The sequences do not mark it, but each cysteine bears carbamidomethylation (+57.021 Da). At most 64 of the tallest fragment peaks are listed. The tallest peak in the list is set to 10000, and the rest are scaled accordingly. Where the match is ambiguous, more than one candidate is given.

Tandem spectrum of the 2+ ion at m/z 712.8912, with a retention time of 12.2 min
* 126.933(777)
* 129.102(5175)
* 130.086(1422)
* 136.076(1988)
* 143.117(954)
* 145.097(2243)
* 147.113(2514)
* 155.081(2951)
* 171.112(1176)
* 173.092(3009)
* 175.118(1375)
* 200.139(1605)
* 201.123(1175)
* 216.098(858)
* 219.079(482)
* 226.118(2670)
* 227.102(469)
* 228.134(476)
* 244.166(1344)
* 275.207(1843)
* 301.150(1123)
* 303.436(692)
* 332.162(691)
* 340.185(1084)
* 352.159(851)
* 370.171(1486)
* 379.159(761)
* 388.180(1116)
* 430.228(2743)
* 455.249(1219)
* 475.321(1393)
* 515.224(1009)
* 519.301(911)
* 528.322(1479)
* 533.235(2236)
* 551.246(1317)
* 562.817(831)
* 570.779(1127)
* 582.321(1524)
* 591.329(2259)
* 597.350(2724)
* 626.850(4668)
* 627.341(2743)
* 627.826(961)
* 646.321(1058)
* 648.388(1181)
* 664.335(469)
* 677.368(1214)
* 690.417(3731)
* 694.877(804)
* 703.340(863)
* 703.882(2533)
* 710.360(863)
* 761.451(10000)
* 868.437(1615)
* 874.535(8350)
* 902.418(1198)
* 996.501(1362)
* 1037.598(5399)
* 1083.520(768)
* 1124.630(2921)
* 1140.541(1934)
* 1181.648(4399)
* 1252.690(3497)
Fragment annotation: y1 +K at 147.11, y2 +K at 275.21, y4 +TV at 475.32, y6 +SQ at 690.42, y7 +A at 761.45, y8 +I at 874.54, y9 +Y at 1037.60, y9++ at 519.30, y10 +S at 1124.63, y10++ at 562.82, y11 +G at 1181.65, y11++ at 591.33, y12 +A at 1252.69, y12++ at 626.85, y13++ +T at 677.37, b2 +AT at 173.09, b4 +AG at 301.15, b5 +S at 388.18, b6 +Y at 551.25, b7 +I at 664.34, y1-H2O at 129.10, y1-NH3 at 130.09, y11-H2O++ at 582.32, b2-H2O at 155.08, b3-H2O at 226.12, b5-H2O at 370.17, b6-H2O at 533.24, b7-H2O at 646.32, a2 at 145.10, prec-H2O++ at 703.88, int. TV at 201.12, int. SQ at 216.10, int. AGSY at 379.16, imm(Y) at 136.08
Match: ATAGSYIASQTVKK - 99%
Modifications: none
Molecular formula: C62H105N17O21
Precursor mass error: +0.5 ppm
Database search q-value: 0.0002
Species: Stylophora pistillata

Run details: Species sampled: Stylophora pistillata. Experimental condition: material: whole body tissue; treatment: seawater pCO2 ~940 ppm; time: 62 days; medium: seawater at 28 C; method: Q Exactive HF, label-free. The digesting enzyme was trypsin. The fragments were produced by HCD.